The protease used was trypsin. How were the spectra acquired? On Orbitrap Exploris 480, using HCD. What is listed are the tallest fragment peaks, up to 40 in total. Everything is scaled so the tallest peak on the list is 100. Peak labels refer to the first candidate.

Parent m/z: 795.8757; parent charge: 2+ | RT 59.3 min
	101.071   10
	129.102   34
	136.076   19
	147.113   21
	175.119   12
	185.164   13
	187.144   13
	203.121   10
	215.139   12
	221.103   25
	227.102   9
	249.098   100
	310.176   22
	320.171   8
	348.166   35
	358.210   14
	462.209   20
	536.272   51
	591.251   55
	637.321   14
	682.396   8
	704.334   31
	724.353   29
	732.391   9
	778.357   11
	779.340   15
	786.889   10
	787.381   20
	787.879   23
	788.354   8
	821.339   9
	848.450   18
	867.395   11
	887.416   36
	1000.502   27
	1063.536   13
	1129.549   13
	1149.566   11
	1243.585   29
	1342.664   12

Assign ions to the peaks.
147.113 -> y1 | 310.176 -> y2 | 536.272 -> y4 | 637.321 -> y5 | 724.353 -> y6 | 887.416 -> y7 | 1000.502 -> y8 | 1129.549 -> y9 | 1243.585 -> y10 | 1342.664 -> y11 | 249.098 -> b2 | 348.166 -> b3 | 462.209 -> b4 | 591.251 -> b5 | 704.334 -> b6 | 867.395 -> b7 | 129.102 -> y1-H2O | 221.103 -> a2 | 320.171 -> a3 | 227.102 -> internal PE | 101.071 -> immonium Q | 136.076 -> immonium Y

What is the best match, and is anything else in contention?
(-17.03)-QHVNELYSTPEYK, 99%

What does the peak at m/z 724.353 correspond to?
The peak at m/z 724.353 belongs to y6, i.e. the last 6 residues (STPEYK), charge 1+.

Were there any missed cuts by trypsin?
None present.

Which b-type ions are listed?
b2, b3, b4, b5, b6 and b7.

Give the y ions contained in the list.
y1, y2, y4, y5, y6, y7, y8, y9, y10 and y11.